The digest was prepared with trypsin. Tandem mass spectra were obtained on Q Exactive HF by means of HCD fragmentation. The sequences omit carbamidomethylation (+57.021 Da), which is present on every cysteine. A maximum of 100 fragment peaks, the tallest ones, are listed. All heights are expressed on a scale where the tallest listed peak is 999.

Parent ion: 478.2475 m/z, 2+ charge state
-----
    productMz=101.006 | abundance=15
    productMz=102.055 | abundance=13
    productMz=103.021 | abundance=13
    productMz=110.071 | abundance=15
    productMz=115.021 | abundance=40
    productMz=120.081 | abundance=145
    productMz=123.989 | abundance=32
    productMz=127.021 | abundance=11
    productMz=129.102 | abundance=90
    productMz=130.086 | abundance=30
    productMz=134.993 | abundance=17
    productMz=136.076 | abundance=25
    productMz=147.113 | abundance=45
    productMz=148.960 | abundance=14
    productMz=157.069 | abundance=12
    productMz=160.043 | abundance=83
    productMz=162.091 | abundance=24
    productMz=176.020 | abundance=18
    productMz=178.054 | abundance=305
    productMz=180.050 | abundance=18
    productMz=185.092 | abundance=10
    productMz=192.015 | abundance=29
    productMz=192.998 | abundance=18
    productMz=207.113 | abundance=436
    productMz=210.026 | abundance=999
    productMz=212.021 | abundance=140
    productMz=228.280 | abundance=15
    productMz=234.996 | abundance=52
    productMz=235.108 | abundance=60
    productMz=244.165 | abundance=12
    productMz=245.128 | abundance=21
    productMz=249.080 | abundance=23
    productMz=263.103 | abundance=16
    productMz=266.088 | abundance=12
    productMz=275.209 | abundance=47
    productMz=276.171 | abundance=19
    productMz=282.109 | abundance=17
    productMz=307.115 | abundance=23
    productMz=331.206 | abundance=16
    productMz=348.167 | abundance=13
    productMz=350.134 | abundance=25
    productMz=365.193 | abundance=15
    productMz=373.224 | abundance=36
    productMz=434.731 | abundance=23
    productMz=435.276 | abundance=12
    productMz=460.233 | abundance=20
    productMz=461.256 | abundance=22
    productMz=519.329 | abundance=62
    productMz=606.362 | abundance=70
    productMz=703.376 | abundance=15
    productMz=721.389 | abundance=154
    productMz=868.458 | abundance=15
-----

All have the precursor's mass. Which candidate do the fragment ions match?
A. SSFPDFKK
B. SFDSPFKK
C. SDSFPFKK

SFDSPFKK (B). How many b and y ions match? 4 for A, 9 for B and 5 for C.

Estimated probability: 0.99
Fragment matches: 207.113 = a2, 721.389 = y6, 120.081 = imm(F), 129.102 = y1-18, 606.362 = y5, 519.329 = y4, 235.108 = b2, 275.209 = y2, 147.113 = y1, 373.224 = int(PFK), 130.086 = y1-17, 350.134 = b3, 434.731 = y7^2+, 868.458 = y7, 703.376 = y6-18